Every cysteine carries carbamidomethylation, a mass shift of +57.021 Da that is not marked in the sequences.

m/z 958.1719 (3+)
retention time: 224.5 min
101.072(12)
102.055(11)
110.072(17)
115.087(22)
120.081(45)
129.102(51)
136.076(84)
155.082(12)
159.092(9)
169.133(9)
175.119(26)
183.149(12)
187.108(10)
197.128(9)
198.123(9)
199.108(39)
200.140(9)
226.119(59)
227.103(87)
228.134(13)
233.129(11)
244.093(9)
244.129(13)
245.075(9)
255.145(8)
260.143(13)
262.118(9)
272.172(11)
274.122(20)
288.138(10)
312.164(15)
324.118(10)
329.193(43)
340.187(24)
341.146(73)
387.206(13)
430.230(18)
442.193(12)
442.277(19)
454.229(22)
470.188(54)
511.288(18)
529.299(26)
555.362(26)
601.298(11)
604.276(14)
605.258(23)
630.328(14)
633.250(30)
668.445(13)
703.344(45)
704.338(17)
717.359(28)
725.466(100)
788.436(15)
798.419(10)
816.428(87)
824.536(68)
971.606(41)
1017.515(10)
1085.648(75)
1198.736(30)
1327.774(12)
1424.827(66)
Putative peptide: [Carbamyl]-VSDKVMIPQDEYPEINFVGLLIGPR
Reliability: high, 98%
Elemental formula: C130H206N32O39S
Calculated monoisotopic mass: 2871.4841 Da
Precursor error: +3.4 ppm
Cleavages seen: 15 of 24
Protein: Splicing factor 1 (SF1, Q15637)
Protein positions: 136-160
Neutral mass: 2871.494 Da
Marked peaks:
m/z 175.119: y1
m/z 272.172: y2
m/z 329.193: y3
m/z 442.277: y4
m/z 555.362: y5
m/z 668.445: y6
m/z 725.466: y7
m/z 824.536: y8
m/z 971.606: y9
m/z 1085.648: y10
m/z 1198.736: y11
m/z 1327.774: y12
m/z 1424.827: y13
m/z 703.344: b6
m/z 816.428: b7
m/z 255.145: y2-NH3
m/z 312.164: y3-NH3
m/z 798.419: b7-H2O
m/z 115.087: a1
m/z 788.436: a7
m/z 155.082: int(GP)
m/z 198.123: int(PQ-CO)
m/z 199.108: int(PE-CO)
m/z 200.140: int(IN-CO)
m/z 226.119: int(PQ)
m/z 227.103: int(PE)
m/z 228.134: int(IN)
m/z 244.093: int(QD)
m/z 244.129: int(DK)
m/z 245.075: int(DE)
m/z 262.118: int(NF)
m/z 340.187: int(PEI)
m/z 341.146: int(PQD)
m/z 430.230: int(SDKV)
m/z 454.229: int(IPQD)
m/z 470.188: int(PQDE)
m/z 601.298: int(PEINF)
m/z 633.250: int(PQDEY)
m/z 101.072: imm(Q)
m/z 102.055: imm(E)
m/z 120.081: imm(F)
m/z 136.076: imm(Y)

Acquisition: Biological source: Homo sapiens. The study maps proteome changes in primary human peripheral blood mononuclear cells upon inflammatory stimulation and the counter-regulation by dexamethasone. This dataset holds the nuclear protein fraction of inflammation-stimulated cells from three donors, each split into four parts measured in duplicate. Experimental condition: material: peripheral blood mononuclear cells; treatment: inflammatory stimulation; extract: nuclear proteins; method: Q Exactive LC-MS/MS. Cleaved with trypsin. MS/MS fragmentation: HCD.